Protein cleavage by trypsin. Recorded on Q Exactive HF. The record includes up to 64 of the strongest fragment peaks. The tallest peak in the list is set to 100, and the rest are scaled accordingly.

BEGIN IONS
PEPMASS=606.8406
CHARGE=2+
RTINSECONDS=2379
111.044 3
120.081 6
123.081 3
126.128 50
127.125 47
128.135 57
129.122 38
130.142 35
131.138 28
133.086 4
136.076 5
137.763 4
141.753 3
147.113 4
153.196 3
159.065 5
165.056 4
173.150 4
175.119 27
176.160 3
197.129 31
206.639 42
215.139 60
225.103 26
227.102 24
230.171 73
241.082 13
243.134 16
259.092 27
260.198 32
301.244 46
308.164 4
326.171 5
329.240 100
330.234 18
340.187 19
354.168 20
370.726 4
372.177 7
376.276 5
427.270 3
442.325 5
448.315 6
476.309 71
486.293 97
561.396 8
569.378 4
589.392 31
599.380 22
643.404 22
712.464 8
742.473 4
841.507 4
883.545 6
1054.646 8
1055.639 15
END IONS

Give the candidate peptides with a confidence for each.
{"ELEEIIPELK": 0.99}

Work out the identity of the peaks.
- 147.113: y1
- 215.139: a2
- 243.134: b2
- 260.198: y2
- 340.187: int. IPE
- 354.168: b3-H2O
- 372.177: b3
- 486.293: y4
- 599.380: y5
- 712.464: y6
- 841.507: y7

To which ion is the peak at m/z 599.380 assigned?
The peak at m/z 599.380 is the ion y5, which here means the last 5 residues (IPELK), charge 1+.

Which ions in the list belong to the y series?
y1, y2, y4, y5, y6 and y7.